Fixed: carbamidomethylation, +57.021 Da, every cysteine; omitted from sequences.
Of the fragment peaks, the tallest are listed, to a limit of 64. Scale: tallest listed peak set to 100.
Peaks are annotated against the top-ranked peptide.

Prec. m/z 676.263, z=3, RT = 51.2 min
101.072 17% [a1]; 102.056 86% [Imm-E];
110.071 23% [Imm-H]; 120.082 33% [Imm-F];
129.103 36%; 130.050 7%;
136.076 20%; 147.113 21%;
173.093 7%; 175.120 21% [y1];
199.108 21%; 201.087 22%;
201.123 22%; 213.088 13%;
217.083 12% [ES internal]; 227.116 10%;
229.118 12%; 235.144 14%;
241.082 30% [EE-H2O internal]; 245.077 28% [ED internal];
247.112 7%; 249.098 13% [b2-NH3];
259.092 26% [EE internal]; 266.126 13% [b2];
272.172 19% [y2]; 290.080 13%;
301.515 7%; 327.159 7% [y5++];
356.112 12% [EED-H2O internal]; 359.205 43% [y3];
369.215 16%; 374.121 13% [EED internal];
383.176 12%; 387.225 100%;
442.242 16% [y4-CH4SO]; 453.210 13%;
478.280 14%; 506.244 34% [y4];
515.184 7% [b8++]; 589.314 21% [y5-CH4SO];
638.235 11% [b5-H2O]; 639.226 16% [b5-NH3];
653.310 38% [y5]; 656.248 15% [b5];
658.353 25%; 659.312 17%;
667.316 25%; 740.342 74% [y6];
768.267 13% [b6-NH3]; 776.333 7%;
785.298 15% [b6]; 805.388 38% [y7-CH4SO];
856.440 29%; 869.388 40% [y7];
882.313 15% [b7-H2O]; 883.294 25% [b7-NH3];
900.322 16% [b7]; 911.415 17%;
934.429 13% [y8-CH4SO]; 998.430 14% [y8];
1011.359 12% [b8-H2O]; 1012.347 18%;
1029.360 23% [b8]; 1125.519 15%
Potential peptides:
- QHCTEEDEEESFM(+15.99)SPR (0.99)
Intensity explained: 61%
Protein: Serine/threonine-protein phosphatase 4 regulatory subunit 2 (PPP4R2, Q5ZMU6)
Residues: 294-309
Neutral mass: 2025.767 Da

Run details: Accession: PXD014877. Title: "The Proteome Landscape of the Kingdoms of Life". Proteins were subjected to digestion with trypsin. Instrument: Q Exactive, HCD.